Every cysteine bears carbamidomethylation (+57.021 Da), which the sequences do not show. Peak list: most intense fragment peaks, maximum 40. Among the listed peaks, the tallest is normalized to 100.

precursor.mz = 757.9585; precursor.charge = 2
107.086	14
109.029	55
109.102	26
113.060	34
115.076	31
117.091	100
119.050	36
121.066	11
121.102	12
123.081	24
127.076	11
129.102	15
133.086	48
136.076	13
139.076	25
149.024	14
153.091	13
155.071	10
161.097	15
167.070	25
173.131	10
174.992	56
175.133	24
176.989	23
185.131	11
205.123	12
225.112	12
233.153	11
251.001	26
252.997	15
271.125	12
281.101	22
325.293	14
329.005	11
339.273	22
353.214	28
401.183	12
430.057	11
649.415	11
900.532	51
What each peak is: no assignments
First choice: unknown
Observed mass: 1513.902 Da

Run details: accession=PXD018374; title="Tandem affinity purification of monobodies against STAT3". The sample is from Homo sapiens. Tandem affinity purification of tagged monobodies against STAT3 from two human leukemia cell lines to test target specificity. Each lane of the SDS-PAGE gel was cut into 4 slices, giving 16 samples. The design is an affinity-enrichment experiment using two monobodies in Jurkat and K562 cells. Data were collected on Q Exactive.